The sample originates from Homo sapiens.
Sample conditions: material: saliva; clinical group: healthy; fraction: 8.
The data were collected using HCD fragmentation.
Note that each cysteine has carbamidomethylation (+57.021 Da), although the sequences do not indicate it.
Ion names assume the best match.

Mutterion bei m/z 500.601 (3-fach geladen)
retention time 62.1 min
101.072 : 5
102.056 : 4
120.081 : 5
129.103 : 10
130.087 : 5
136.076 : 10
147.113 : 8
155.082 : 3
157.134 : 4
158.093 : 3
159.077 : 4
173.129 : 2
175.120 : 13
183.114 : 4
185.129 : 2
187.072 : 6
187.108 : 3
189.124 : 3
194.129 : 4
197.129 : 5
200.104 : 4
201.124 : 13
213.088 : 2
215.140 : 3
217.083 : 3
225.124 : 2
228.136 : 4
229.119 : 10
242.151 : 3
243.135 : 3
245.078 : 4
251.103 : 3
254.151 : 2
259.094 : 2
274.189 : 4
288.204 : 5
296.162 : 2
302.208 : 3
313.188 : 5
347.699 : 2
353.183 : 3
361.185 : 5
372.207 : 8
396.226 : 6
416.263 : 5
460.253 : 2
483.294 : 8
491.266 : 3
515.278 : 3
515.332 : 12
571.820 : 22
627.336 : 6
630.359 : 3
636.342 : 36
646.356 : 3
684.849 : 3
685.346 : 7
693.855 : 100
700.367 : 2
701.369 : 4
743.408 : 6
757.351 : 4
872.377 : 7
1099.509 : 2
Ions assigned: 101.072 Q immonium; 102.056 E immonium; 158.093 y1-NH3; 175.120 y1; 201.124 a2; 215.140 int(EL-CO); 217.083 int(DE-CO); 225.124 int(EL-H2O); 228.136 int(VQ); 229.119 b2; 242.151 int(QL); 243.135 int(EL); 245.078 int(DE); 288.204 y2; 416.263 y3; 515.278 y8 2+; 515.332 y4; 571.820 y9 2+; 630.359 y5; 636.342 y10 2+; 684.849 y11-H2O 2+; 685.346 y11-NH3 2+; 693.855 y11 2+
What it could be:
- IDELRNEDVQLR	0.99
Theoretical neutral mass: 1498.7740 Da | Stretches of unproven order: R5-E7